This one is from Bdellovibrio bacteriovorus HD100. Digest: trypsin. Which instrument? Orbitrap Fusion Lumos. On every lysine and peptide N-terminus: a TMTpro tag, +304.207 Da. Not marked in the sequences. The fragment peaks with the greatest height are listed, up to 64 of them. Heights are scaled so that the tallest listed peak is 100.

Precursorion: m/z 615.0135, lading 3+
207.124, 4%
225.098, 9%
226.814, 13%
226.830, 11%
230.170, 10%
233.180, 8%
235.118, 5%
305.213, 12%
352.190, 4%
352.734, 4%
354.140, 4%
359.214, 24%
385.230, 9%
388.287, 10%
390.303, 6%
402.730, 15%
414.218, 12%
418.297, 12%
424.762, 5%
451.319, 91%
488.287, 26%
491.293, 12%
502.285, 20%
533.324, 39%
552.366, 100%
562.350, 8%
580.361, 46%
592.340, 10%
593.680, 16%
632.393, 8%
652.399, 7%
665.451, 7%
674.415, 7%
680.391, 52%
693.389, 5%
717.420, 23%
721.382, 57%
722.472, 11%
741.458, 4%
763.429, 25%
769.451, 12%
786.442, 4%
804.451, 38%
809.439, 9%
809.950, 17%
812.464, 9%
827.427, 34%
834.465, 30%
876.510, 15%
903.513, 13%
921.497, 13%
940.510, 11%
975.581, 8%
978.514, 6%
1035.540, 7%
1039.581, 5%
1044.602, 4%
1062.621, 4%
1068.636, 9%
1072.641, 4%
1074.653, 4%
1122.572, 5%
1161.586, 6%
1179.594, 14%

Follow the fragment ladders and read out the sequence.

For the precursor at m/z 615.0135 in charge state 3+, the neutral mass is 1842.019 Da.

Reading from the C-terminal end, the y series starts at water plus a proton (19.018):
y1 451.319: +432.301 = K(+304.21)
y2 580.361: +129.042 = E
y3 717.420: +137.059 = H
y4 804.451: +87.031 = S
y5 903.513: +99.062 = V
Between the last y ion and the whole peptide (MH+): 939.51 = a gap, not read here

b ions read from the N-terminal end; the starting point is a proton (1.007):
b1 418.297: +417.290 = L/I with the terminal +304.21
b2 533.324: +115.027 = D
b3 680.391: +147.067 = F
b4 827.427: +147.036 = M(+15.99)
b5 940.510: +113.083 = L/I
b6 1039.581: +99.071 = V

Peptide matched to the spectrum: LDFM[Oxidation]IVSHEK, computed mass 1842.021 Da. Caveat: nothing in these steps tells L from I.

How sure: 0.99
Fragment assignments: 451.319 = y1 | 580.361 = y2 | 717.420 = y3 | 359.214 = y3^2 | 804.451 = y4 | 402.730 = y4^2 | 903.513 = y5 | 418.297 = b1 | 533.324 = b2 | 680.391 = b3 | 827.427 = b4 | 940.510 = b5 | 1039.581 = b6 | 562.350 = y2-H2O | 786.442 = y4-H2O | 763.429 = b4-CH4SO | 876.510 = b5-CH4SO | 975.581 = b6-CH4SO | 390.303 = a1 | 652.399 = a3 | 593.680 = precursor-CH4SO^3 | 225.098 = int SH | 354.140 = int SHE | 305.213 = cleaved tag